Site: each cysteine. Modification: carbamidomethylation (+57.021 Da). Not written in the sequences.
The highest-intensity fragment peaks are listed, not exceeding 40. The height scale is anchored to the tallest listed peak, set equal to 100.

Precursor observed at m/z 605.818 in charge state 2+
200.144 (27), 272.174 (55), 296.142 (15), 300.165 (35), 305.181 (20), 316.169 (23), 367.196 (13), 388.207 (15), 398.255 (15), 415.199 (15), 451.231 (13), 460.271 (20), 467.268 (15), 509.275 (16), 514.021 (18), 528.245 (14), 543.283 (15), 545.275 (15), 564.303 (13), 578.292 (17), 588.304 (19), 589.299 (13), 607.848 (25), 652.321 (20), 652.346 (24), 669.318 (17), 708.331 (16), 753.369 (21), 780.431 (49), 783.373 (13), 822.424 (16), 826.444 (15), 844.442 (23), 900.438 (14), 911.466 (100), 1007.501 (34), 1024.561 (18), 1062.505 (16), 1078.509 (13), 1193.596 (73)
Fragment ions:
ion	m/z
a_2	272.17
b_2	300.17
y_3	367.20
y_5-NH3	578.29
y_6	652.32
y_7	780.43
b_7-H2O	826.44
b_7	844.44
y_8	911.47
b_8	1007.50
y_9	1024.56
Top hit: WIMKGEVYGK
Confidence: confident
PTMs: none
Formula: C57H87N13O14S
Monoisotopic mass: 1209.6216 Da
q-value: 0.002
Termini: one end was not made by the enzyme

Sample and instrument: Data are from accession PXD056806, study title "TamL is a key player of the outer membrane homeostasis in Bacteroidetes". Sample: Flavobacterium johnsoniae. Sample details: medium: CYE medium. Digestion enzyme: trypsin. Source instrument: timsTOF Pro.